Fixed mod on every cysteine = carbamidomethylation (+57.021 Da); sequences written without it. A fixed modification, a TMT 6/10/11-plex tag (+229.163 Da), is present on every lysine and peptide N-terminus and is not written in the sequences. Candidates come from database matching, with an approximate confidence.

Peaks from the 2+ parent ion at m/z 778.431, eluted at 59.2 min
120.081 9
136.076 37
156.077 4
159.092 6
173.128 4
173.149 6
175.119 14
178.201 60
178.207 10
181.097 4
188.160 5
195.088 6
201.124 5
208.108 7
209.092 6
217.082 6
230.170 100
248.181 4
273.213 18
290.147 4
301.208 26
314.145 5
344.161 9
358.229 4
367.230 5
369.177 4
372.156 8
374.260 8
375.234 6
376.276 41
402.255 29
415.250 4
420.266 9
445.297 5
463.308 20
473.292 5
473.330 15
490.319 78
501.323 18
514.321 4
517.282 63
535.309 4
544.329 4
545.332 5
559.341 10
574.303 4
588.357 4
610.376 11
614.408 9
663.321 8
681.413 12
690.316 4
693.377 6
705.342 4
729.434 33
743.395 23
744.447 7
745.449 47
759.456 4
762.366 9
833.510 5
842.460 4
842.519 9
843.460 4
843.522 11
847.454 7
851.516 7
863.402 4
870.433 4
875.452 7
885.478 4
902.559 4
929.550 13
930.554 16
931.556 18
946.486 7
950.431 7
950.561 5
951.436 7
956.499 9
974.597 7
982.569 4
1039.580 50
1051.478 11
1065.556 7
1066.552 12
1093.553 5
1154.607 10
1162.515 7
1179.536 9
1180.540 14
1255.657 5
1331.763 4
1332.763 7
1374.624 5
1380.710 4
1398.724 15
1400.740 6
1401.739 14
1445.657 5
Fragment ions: 230.170 tag ion, 517.282 b3, 1039.580 y8, 376.276 y1, 402.255 b2, 301.208 b1, 463.308 y2, 273.213 a1, 681.413 y4, 610.376 y3, 1154.607 y9, 120.081 imm. F, 762.366 b6, 374.260 a2, 875.452 b7, 851.516 y6, 1065.556 a9, 847.454 a7, 946.486 b8, 445.297 y2-H2O, 1093.553 b9, 1255.657 y10, 833.510 y6-H2O, 705.342 b5, 574.303 b4
Matches:
1. ATN[+0.9840]GMGLAFSK: almost certain, 99%
Mods: deamidation on N3
Matched intensity: 38%
Measured neutral mass: 1554.847 Da
Residues the ladder does not order: none

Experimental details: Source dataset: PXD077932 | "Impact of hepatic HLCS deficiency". Species: Mus musculus. Sample conditions: run type: fraction series; material: liver; genotype: Hlcs floxed; time: 24 h fasted; tmt mix: eGFP-injected control and iCre-injected Hlcs liver knockout; fraction: 8. Enzymatic digestion was performed using trypsin. Data were collected with HCD fragmentation on Orbitrap Fusion Lumos.